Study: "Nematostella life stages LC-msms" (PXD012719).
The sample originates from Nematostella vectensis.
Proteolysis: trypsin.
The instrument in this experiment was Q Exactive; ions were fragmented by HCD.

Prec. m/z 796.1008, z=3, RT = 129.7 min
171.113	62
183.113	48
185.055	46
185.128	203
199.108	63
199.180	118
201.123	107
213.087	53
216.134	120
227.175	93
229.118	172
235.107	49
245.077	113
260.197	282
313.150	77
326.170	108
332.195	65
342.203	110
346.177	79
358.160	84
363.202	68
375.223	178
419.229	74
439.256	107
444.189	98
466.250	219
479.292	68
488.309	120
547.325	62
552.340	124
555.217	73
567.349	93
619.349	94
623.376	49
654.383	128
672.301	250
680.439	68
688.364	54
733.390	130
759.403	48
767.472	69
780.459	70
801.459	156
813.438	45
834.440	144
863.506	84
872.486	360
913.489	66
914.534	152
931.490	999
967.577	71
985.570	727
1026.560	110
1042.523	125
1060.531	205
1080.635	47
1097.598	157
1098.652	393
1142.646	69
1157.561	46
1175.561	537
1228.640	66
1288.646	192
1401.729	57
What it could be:
  ALFSKPDLLLLDEPTNMLDLK (0.99)
Elemental formula: C109H180N24O33S; Error: -2.5 ppm; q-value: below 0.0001; Protein: ATP-binding cassette sub-family F member 3 (NEMVEDRAFT_v1g190285, A7SJ11); Residues: 277-297; Protein's organism: Nematostella vectensis; Measured neutral mass: 2385.281 Da
Fragment ions: 931.490 y8+ | 985.570 b9+ | 1175.561 y10+ | 1098.652 b10+ | 872.486 b8+ | 260.197 y2+ | 672.301 internal PTNMLD | 466.250 y8++ | 1060.531 y9+ | 185.128 b2+ | 1288.646 y11+ | 375.223 y3+ | 229.118 internal DL | 834.440 y7+ | 733.390 y6+ | 1042.523 y9-H2O+ | 552.340 internal PDLLL | 216.134 internal SK | 488.309 y4+ | 199.180 internal LL-CO | 245.077 internal DE | 342.203 internal DLL | 326.170 internal PDL | 201.123 internal DL-CO | 439.256 internal PDLL | 444.189 internal PTNM | 619.349 y5+ | 227.175 internal LL | 358.160 internal LDE | 313.150 internal PTN | 419.229 b4+ | 363.202 internal FSK | 913.489 y8-H2O+ | 332.195 b3+ | 199.108 internal PT | 171.113 internal PT-CO | 547.325 b5+ | 1401.729 y12+ | 213.087 internal PD | 235.107 internal FS | 759.403 b7+ | 1080.635 b10-H2O+ | 1157.561 y10-H2O+